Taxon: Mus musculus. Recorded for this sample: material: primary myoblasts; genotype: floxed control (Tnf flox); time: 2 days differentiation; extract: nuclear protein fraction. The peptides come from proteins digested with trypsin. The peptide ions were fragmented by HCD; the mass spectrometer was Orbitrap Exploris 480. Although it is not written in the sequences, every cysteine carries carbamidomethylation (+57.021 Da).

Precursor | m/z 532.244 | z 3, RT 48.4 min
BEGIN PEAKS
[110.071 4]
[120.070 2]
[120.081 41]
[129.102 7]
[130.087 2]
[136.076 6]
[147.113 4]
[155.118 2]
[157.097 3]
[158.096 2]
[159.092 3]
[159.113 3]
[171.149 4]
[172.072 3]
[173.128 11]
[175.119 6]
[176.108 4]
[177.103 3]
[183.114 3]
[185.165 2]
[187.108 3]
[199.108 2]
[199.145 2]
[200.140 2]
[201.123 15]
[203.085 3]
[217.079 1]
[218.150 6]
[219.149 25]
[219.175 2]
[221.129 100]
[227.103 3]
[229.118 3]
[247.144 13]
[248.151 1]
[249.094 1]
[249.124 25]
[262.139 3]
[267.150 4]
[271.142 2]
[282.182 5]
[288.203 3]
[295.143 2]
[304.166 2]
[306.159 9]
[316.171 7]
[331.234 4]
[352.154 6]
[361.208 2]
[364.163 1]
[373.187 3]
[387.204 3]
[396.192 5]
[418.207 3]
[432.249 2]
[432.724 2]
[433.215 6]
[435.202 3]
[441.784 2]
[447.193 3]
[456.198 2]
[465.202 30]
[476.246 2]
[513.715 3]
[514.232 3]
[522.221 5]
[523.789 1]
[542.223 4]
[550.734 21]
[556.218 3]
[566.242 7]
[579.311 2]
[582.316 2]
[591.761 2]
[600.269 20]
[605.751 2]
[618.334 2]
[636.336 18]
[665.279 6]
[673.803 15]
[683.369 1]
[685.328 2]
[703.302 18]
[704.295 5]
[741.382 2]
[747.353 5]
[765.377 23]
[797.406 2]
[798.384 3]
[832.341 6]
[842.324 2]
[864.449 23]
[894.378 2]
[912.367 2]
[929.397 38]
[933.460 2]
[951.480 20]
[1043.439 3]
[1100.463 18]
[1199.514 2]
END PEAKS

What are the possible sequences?
TFFVGNPEHMEMR
Estimated confidence: 0.99
Competing matches: none

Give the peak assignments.
175.119 [y1], 306.159 [y2], 435.202 [y3], 566.242 [y4], 703.302 [y5], 352.154 [y5^2], 832.341 [y6], 929.397 [y7], 465.202 [y7^2], 1043.439 [y8], 522.221 [y8^2], 1100.463 [y9], 550.734 [y9^2], 600.269 [y10^2], 673.803 [y11^2], 249.124 [b2], 396.192 [b3], 912.367 [y7-NH3], 456.198 [y7-H2O^2], 513.715 [y8-NH3^2], 542.223 [y9-NH3^2], 221.129 [a2], 129.102 [int(VG-CO)], 157.097 [int(VG)], 172.072 [int(GN)], 199.108 [int(PE-CO)], 219.149 [int(FV-CO)], 227.103 [int(PE)], 247.144 [int(FV)], 267.150 [int(FF-CO)], 271.142 [int(VGN)], 295.143 [int(FF)], 304.166 [int(FVG)], 364.163 [int(PEH)], 418.207 [int(FVGN)], 110.071 [imm H], 120.081 [imm F]